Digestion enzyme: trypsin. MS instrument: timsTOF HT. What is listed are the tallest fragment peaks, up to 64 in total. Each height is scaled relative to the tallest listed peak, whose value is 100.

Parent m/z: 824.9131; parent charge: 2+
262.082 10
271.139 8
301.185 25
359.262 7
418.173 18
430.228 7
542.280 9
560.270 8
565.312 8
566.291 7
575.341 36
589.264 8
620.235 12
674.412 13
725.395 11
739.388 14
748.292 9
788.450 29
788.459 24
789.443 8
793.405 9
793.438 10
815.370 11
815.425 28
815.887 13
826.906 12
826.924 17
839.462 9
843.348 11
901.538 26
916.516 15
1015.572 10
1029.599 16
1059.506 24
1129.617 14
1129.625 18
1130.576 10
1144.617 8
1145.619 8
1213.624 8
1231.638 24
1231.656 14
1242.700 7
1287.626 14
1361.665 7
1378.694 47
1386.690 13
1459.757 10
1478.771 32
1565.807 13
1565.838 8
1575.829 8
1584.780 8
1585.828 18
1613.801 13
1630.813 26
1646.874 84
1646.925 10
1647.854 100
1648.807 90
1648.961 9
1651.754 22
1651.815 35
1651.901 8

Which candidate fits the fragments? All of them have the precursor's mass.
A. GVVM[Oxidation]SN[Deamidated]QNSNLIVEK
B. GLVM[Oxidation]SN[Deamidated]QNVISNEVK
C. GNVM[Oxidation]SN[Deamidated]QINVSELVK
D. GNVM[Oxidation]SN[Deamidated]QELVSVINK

C fits best.

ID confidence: 0.99
Marked peaks: b3+ 271.139, y3+ 359.262, b4+ 418.173, y5+ 575.341, b6+ 620.235, y6+ 674.412, y13++ 739.388, b7+ 748.292, y7+ 788.450, y8+ 901.538, y9+ 1029.599, y10+ 1144.617, y10+ isotope 1145.619, y11-H2O+ 1213.624, y11+ 1231.656, y12-NH3+ 1361.665, y12+ 1378.694, y13-H2O+ 1459.757